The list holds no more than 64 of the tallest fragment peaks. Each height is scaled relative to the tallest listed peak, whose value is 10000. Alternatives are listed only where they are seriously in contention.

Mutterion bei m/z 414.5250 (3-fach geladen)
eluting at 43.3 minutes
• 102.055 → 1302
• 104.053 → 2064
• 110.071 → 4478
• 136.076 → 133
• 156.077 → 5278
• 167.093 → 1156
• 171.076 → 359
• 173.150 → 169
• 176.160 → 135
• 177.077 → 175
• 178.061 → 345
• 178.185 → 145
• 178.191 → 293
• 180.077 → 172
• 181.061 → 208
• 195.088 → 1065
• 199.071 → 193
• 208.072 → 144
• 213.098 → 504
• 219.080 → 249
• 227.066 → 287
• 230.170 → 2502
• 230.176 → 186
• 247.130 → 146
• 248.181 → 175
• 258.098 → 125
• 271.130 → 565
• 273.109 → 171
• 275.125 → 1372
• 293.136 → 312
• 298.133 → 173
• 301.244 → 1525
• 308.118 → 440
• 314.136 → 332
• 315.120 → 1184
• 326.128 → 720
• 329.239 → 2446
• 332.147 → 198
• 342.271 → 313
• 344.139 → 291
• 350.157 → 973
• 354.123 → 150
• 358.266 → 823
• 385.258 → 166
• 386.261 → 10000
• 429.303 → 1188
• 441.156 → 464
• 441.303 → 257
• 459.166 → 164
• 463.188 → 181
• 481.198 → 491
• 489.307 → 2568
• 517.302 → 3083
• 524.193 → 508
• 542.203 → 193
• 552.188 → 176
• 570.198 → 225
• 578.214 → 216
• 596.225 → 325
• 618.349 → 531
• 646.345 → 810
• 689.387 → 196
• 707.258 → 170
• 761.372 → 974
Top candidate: (tmt)-VGMEDMGHH
Conf.: secure
Other contenders: nothing close
Molecular formula: C48[13C]4H81N14[15N]O16S2; Monoisotopic mass: 1240.5532 Da; Mass error: +0.0 ppm; Intensity explained: 81%; Bond coverage: 8 of 8; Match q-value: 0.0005; Taxon: Homo sapiens; Order not shown by the fragments: none
Annotation:
• 102.055 → 1302 [imm E]
• 104.053 → 2064 [imm M]
• 110.071 → 4478 [imm H]
• 136.076 → 133 [n/a]
• 156.077 → 5278 [y1]
• 167.093 → 1156 [internal GH-CO]
• 171.076 → 359 [n/a]
• 173.150 → 169 [n/a]
• 176.160 → 135 [n/a]
• 177.077 → 175 [n/a]
• 178.061 → 345 [n/a]
• 178.185 → 145 [n/a]
• 178.191 → 293 [n/a]
• 180.077 → 172 [n/a]
• 181.061 → 208 [n/a]
• 195.088 → 1065 [internal GH]
• 199.071 → 193 [n/a]
• 208.072 → 144 [n/a]
• 213.098 → 504 [n/a]
• 219.080 → 249 [n/a]
• 227.066 → 287 [n/a]
• 230.170 → 2502 [intact tag]
• 230.176 → 186 [n/a]
• 247.130 → 146 [n/a]
• 248.181 → 175 [n/a]
• 258.098 → 125 [n/a]
• 271.130 → 565 [n/a]
• 273.109 → 171 [n/a]
• 275.125 → 1372 [y2-H2O]
• 293.136 → 312 [y2]
• 298.133 → 173 [n/a]
• 301.244 → 1525 [a1]
• 308.118 → 440 [n/a]
• 314.136 → 332 [n/a]
• 315.120 → 1184 [n/a]
• 326.128 → 720 [internal MGH]
• 329.239 → 2446 [b1]
• 332.147 → 198 [y3-H2O]
• 342.271 → 313 [n/a]
• 344.139 → 291 [n/a]
• 350.157 → 973 [y3]
• 354.123 → 150 [n/a]
• 358.266 → 823 [a2]
• 385.258 → 166 [n/a]
• 386.261 → 10000 [b2]
• 429.303 → 1188 [n/a]
• 441.156 → 464 [internal DMGH]
• 441.303 → 257 [n/a]
• 459.166 → 164 [n/a]
• 463.188 → 181 [y4-H2O]
• 481.198 → 491 [y4]
• 489.307 → 2568 [a3]
• 517.302 → 3083 [b3]
• 524.193 → 508 [n/a]
• 542.203 → 193 [n/a]
• 552.188 → 176 [n/a]
• 570.198 → 225 [n/a]
• 578.214 → 216 [y5-H2O]
• 596.225 → 325 [y5]
• 618.349 → 531 [a4]
• 646.345 → 810 [b4]
• 689.387 → 196 [n/a]
• 707.258 → 170 [y6-H2O]
• 761.372 → 974 [b5]

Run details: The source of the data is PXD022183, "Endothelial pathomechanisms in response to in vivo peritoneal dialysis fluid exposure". Organism of origin: Homo sapiens. Protease for the digest: trypsin. Setup: Q Exactive, HCD.